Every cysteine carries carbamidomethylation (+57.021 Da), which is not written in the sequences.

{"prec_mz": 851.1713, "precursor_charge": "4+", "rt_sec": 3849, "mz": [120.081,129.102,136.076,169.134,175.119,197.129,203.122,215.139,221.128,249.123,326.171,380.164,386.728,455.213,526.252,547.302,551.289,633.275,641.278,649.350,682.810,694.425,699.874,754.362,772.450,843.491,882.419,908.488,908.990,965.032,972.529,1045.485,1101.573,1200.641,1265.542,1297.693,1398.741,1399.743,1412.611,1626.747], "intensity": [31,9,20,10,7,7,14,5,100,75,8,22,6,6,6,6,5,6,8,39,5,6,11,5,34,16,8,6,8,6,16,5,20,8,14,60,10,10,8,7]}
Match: TFMVGSYGPRPEEYEFLTPVEEAPKGMLAR
Reliability: 90%
Elemental formula: C154H233N37O46S2
Calculated monoisotopic mass: 3400.6472 Da
Precursor mass error: +2.6 ppm
Source protein: Rho GDP-dissociation inhibitor 2 (ARHGDIB, P52566)
Residues: 140-169
Observed mass: 3400.656 Da
Residues the ladder does not order: T1-F2, V4-L17, P24-K25, G26-A29
Peak annotations: {"120.081": "imm(F)", "136.076": "imm(Y)", "169.134": "PV-CO internal", "175.119": "y(1)", "197.129": "PV internal", "215.139": "LT internal", "221.128": "a(2)", "249.123": "b(2)", "326.171": "PVE internal", "380.164": "b(3)", "386.728": "y(7)^2+", "455.213": "PVEE internal", "526.252": "PVEEA internal", "547.302": "y(5)", "551.289": "y(10)^2+", "649.350": "y(12)^2+", "699.874": "y(13)^2+", "772.450": "y(7)", "843.491": "y(8)", "972.529": "y(9)", "1101.573": "y(10)", "1200.641": "y(11)", "1297.693": "y(12)", "1398.741": "y(13)", "1399.743": "y(13) 13C"}

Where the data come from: The material is from Homo sapiens. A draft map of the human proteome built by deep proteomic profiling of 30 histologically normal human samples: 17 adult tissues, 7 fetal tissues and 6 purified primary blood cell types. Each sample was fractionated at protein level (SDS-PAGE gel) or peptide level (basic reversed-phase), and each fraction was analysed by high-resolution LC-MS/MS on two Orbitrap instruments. Conditions of this sample: clinical group: histologically normal; time: adult; material: natural killer cells; extract: basic reversed-phase peptide fractionation; method: basic reversed-phase fractionation, LTQ Orbitrap Elite; fraction: 17. Fragmentation technique: HCD.